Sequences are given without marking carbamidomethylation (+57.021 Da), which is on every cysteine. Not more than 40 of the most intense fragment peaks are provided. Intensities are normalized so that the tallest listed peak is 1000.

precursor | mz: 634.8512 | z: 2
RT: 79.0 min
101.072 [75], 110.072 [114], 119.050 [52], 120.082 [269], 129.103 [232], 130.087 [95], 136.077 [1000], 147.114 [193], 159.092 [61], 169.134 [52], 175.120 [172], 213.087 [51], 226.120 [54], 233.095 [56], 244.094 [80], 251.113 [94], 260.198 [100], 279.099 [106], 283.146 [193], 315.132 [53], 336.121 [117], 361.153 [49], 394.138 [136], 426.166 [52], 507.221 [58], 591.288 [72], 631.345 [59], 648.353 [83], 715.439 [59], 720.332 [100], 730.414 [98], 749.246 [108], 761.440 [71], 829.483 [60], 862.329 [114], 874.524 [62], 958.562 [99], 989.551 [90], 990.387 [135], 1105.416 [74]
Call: YFDKIDQVLK [99%]
Formula: C60H93N13O17; Intensity explained: 51%; Bonds covered: 5 of 9; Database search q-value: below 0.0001; From protein: DNA-directed RNA polymerase (RPO41, A0A1D8PCA4); Location: 132-141; Protein's organism: Candida albicans; Neutral mass: 1267.688 Da; Order taken from the database: Y1-F2, I5-V8
Matched peaks: 101.072 -> imm. Q | 120.082 -> imm. F | 129.103 -> y1-H2O | 130.087 -> y1-NH3 | 136.077 -> imm. Y | 147.114 -> y1 | 244.094 -> internal DQ | 260.198 -> y2 | 283.146 -> a2 | 426.166 -> b3 | 715.439 -> y6 | 958.562 -> y8

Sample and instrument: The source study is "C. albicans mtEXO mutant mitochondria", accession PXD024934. Sample species: Candida albicans. Sample details: material: isolated mitochondria; extract: FASP trypsin digest. Proteolysis: trypsin. MS/MS on LTQ Orbitrap Elite, fragmentation by HCD.